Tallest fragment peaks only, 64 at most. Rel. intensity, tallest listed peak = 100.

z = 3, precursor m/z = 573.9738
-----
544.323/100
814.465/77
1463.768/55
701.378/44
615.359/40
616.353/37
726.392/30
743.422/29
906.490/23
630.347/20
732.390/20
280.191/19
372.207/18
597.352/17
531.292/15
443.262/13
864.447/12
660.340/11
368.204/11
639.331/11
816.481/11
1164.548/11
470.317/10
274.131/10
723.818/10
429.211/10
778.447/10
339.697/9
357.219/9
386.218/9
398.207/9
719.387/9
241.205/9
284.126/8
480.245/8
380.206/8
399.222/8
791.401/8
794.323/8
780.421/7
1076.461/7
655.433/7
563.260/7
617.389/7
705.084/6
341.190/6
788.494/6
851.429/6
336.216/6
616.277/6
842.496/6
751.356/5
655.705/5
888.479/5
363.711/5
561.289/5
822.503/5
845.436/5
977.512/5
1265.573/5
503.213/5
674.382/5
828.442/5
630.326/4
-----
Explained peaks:
| m/z | ion |
|---|---|
| 357.219 | b3+ |
| 372.207 | y8++ |
| 399.222 | b7-NH3++ |
| 443.262 | y5+ |
| 480.245 | b8-H2O++ |
| 630.326 | b5+ |
| 639.331 | b11++ |
| 701.378 | b6+ |
| 726.392 | y8-NH3+ |
| 814.465 | b7+ |
| 977.512 | b8+ |
Putative IDs:
1) LKDIC[Carbamidomethyl]ALYQATGPAAK (0.90)
Modified residues: carbamidomethylation on C5
Calculated mass: 1718.9025 Da
Precursor mass error: -1.7 ppm
Explained intensity: 25%
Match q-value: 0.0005
Neutral mass: 1718.900 Da
Order not shown by the fragments: L1-D3, I4-C5, Q9-T11, G12-K16

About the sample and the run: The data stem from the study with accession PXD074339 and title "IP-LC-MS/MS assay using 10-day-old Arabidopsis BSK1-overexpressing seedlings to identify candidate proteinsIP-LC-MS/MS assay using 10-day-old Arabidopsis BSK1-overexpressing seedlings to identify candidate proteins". Species sampled: Arabidopsis thaliana. Conditions of this sample: material: seedlings; time: 10 days; extract: anti-GFP immunoprecipitation. Peptides were produced with trypsin as the protease. MS/MS on timsTOF Pro, fragmentation by CID.